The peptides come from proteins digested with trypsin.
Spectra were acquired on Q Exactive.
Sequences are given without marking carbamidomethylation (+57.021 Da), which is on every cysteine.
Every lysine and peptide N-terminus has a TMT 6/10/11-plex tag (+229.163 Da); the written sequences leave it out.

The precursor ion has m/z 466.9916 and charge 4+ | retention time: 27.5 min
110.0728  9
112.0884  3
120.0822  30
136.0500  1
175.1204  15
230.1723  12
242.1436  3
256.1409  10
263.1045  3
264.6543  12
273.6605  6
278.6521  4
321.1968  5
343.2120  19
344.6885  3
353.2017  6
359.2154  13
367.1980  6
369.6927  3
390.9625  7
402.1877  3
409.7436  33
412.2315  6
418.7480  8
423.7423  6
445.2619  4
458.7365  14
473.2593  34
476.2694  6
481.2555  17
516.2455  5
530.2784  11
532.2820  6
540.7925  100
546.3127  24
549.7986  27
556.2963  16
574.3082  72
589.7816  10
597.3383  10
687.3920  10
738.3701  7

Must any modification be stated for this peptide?
Yes. On the peptide: phosphorylation on S10.

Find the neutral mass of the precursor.
1863.937 Da. Working: subtract the proton mass 1.00728 from the m/z, then multiply by 4.

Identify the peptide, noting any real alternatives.
ENTLFDIHRS(ph)PAR 99%

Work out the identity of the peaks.
175.1204 y1 +R | 343.2120 y3 +PA | 402.1877 y6^2+ +HRS(ph) | 458.7365 y7^2+ +I | 516.2455 y8^2+ +D | 589.7816 y9^2+ +F | 359.2154 b1 +E | 473.2593 b2 +N | 574.3082 b3 +T | 687.3920 b4 +L | 412.2315 y4-H3PO4 | 353.2017 y6-H3PO4^2+ | 409.7436 y7-H3PO4^2+ | 540.7925 y9-H3PO4^2+ | 597.3383 y10-H3PO4^2+ | 556.2963 b3-H2O | 445.2619 a2 | 546.3127 a3 | 263.1045 internal-FD | 110.0728 immonium H | 112.0884 immonium R-NH3 | 120.0822 immonium F | 230.1723 intact tag

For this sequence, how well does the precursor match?
The computed m/z is 466.9872; the error is therefore +9.5 ppm.

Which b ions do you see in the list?
b1, b2, b3 and b4.